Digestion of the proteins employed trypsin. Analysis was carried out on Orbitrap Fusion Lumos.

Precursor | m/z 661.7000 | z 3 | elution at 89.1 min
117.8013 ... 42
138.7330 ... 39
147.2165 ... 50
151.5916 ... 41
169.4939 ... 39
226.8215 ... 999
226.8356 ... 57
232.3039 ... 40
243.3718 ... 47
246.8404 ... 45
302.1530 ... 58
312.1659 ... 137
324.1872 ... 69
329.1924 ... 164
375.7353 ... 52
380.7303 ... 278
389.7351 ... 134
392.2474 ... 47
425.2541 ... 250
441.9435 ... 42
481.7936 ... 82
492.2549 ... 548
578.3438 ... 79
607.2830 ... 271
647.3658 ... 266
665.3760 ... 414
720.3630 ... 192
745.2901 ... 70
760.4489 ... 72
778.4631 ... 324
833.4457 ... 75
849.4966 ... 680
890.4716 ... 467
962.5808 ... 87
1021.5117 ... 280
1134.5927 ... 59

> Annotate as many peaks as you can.
329.1924 = y3, 492.2549 = y4, 607.2830 = y5, 720.3630 = y6, 833.4457 = y7, 890.4716 = y8, 1021.5117 = y9, 1134.5927 = y10, 392.2474 = b1, 578.3438 = b3, 665.3760 = b4, 778.4631 = b5, 849.4966 = b6, 962.5808 = b7, 312.1659 = y3-NH3, 647.3658 = b4-H2O, 760.4489 = b5-H2O, 302.1530 = internal IMG

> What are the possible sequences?
[TMTpro]-SVSSLAIMGLIDYPGR (0.99)

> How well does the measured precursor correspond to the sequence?
Using the theoretical m/z of 661.7017, one obtains an error of -2.5 ppm.

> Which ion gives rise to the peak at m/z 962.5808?
Identity of m/z 962.5808: b7 - the first 7 residues (SVSSLAI), charge 1+.

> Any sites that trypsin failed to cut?
Missed sites: 0.